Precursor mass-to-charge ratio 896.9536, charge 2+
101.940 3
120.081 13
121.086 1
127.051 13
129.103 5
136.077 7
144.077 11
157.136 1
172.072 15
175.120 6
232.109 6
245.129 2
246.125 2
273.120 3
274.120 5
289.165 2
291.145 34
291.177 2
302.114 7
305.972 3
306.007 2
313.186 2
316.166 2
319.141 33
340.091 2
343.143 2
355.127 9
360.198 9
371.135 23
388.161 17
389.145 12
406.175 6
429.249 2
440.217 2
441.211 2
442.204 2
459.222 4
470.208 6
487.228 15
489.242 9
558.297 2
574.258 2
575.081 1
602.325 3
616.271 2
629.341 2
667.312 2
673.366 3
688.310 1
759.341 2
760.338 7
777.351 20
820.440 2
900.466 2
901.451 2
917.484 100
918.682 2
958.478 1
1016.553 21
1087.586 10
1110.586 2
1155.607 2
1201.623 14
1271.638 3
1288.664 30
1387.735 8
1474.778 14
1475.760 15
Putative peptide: [Carbamidomethyl]-NFSVSNAVPFAIEANR
Confidence in the match: 85%
Other candidates: none
Elemental formula: C79H121N23O25 | Calculated monoisotopic mass: 1791.8904 Da | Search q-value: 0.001 | From protein: Exosporium cysteine rich protein (CdeC, Q18AS2) | Taxon: Clostridioides difficile | Neutral mass: 1791.893 Da | Order not shown by the fragments: none
Peaks accounted for:
imm(F) 120.08
imm(F) isotope 121.09
a1+ 144.08
b1+ 172.07
y1+ 175.12
int(PF) 245.13
int(SNA) 273.12
y2+ 289.17
a2+ 291.15
b2-NH3+ 302.11
int(PFA) 316.17
b2+ 319.14
y3+ 360.20
b3-H2O+ 388.16
b3-NH3+ 389.15
b3+ 406.18
int(PFAI) 429.25
b4-H2O+ 487.23
y4+ 489.24
b5-H2O+ 574.26
y5+ 602.33
y6+ 673.37
b6-H2O+ 688.31
b7-H2O+ 759.34
b7-NH3+ 760.34
b7+ 777.35
y7+ 820.44
y8-NH3+ 900.47
y8+ 917.48
y9+ 1016.55
y10+ 1087.59
y11+ 1201.62
y12-NH3+ 1271.64
y12+ 1288.66
y13+ 1387.74
y14+ 1474.78

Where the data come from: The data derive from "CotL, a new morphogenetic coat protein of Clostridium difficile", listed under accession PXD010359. The sample is from Clostridioides difficile 630. Sample conditions: strain: 630; material: spores; extract: total spore proteins, urea 8 M. The protease here was trypsin. Which instrument and fragmentation? Q Exactive HF and HCD.